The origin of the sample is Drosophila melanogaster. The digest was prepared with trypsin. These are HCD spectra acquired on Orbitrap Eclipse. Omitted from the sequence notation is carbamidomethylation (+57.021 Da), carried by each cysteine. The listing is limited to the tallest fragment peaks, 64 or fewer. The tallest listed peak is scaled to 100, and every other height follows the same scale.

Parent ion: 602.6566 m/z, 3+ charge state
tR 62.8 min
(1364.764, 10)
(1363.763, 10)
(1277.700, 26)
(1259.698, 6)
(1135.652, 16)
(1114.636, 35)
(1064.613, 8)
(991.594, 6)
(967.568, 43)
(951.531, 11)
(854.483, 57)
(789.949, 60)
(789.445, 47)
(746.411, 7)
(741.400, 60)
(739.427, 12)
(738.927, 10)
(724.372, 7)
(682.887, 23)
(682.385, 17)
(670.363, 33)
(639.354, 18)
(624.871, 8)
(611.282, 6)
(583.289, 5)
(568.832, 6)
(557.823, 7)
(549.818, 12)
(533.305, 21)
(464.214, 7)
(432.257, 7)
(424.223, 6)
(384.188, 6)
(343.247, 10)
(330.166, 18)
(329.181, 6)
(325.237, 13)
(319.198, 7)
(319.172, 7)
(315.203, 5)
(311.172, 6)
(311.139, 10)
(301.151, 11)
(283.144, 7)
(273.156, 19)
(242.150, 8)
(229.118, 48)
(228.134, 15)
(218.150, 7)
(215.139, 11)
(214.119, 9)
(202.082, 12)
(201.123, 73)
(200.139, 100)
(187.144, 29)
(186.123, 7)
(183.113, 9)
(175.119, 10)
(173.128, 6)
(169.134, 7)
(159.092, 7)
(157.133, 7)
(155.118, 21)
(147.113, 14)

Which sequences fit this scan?
VESGGVYFLIAHTLGSR (prob. 0.99)

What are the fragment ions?
mz,ion
175.119,y1
187.144,int(TL-CO)
201.123,a2
202.082,int(SGG)
214.119,int(GGV)
215.139,int(TL)
229.118,b2
283.144,int(YF-CO)
301.151,int(SGGV)
311.139,int(YF)
319.172,y3
424.223,int(YFL)
432.257,y4
533.305,y5
557.823,y10++
639.354,y11++
670.363,y6
724.372,y7-NH3
741.400,y7
854.483,y8
967.568,y9
1114.636,y10
1259.698,y11-H2O
1277.700,y11

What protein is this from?
Solute carrier family 12 member 8 (EG:8D8.3, O46100), residues 154 to 170; number of other genes with the same peptide: 1.

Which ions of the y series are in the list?
y1, y3, y4, y5, y6, y7, y8, y9, y10 and y11.

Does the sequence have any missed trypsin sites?
None were missed.